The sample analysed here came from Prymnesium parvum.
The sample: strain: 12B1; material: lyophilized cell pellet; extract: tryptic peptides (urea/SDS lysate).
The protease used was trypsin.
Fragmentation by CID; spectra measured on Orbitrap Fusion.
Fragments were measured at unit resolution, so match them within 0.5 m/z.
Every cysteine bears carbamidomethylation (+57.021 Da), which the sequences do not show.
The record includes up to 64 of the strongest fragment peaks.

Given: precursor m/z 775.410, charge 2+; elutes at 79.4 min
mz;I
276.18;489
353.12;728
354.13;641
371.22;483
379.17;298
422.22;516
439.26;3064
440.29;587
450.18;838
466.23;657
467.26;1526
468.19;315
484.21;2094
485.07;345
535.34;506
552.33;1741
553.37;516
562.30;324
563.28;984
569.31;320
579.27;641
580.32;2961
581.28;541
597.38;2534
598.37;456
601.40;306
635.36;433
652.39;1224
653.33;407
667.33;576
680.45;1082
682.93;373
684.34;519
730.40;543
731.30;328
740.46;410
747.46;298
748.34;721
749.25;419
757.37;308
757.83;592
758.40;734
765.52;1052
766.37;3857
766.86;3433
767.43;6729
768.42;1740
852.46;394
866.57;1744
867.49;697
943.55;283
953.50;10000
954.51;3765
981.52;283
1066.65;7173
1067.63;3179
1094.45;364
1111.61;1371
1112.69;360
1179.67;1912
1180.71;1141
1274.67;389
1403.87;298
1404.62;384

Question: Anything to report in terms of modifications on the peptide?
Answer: Negative.

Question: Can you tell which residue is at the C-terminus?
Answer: That is lysine (K).

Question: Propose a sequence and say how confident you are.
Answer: ANGQIISVSQIYEK
Conf.: 0.99
Not ruled out: n/a

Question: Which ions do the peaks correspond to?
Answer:
276.18 → y2
353.12 → b4-H2O
371.22 → b4
422.22 → y3-NH3
439.26 → y3
440.29 → y3 isotope
466.23 → b5-H2O
467.26 → b5-NH3
468.19 → b5-NH3 isotope
484.21 → b5
485.07 → b5 isotope
535.34 → y4-NH3
552.33 → y4
553.37 → y4 isotope
569.31 → a6
579.27 → b6-H2O
580.32 → b6-NH3
581.28 → b6-NH3 isotope
597.38 → b6
598.37 → b6 isotope
667.33 → b7-NH3
680.45 → y5
682.93 → y12 2+
684.34 → b7
765.52 → b8-H2O
766.37 → precursor-H2O 2+
767.43 → y6
768.42 → y6 isotope
852.46 → b9-H2O
866.57 → y7
867.49 → y7 isotope
953.50 → y8
954.51 → y8 isotope
981.52 → b10-NH3
1066.65 → y9
1067.63 → y9 isotope
1111.61 → b11
1112.69 → b11 isotope
1179.67 → y10
1180.71 → y10 isotope
1274.67 → b12
1403.87 → b13